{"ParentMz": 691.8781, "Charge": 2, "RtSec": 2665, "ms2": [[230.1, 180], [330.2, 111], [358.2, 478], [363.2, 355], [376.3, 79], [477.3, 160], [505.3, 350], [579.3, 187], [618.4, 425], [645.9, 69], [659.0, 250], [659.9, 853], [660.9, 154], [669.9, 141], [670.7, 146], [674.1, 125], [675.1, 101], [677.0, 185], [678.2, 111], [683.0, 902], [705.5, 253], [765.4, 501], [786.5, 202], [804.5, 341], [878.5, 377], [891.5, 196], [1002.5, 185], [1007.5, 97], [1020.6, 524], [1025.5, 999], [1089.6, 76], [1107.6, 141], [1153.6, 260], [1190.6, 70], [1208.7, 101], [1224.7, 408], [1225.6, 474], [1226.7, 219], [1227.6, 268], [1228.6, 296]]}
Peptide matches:
- (+229.16)-QFISVSESTR [99%]
PTMs: a TMT 6/10/11-plex tag on the N-terminus; Chemical formula: C57[13C]4H100N15[15N]O20; Calculated mass: 1381.7404 Da; Precursor mass error: +0.9 ppm; Share of listed intensity explained: 62%; Backbone bonds with an ion: 9 of 9; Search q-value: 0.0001; Precursor neutral mass: 1381.742 Da; Residues the ladder does not order: none
Explained peaks: 330.2 [a1], 358.2 [b1], 363.2 [y3], 477.3 [a2], 505.3 [b2], 579.3 [y5], 618.4 [b3], 683.0 [p-H2O++], 705.5 [b4], 765.4 [y7], 786.5 [b5-H2O], 804.5 [b5], 878.5 [y8], 891.5 [b6], 1002.5 [b7-H2O], 1007.5 [y9-H2O], 1020.6 [b7], 1025.5 [y9], 1089.6 [b8-H2O], 1107.6 [b8], 1190.6 [b9-H2O], 1208.7 [b9]

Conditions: Organism of origin: Homo sapiens. The sample: run type: fraction series; strain: Jurkat; material: cells; health: T-cell acute lymphoblastic leukemia cell line; time: 4 hours; tmt channels: vehicle (DMSO) x3, ALV1 1 µM, ALV2 1 µM; fraction: 3. The peptides come from proteins digested with trypsin. Mass spectrometer Orbitrap Fusion Lumos, fragmentation CID. Fragment m/z values are accurate only to about 0.5.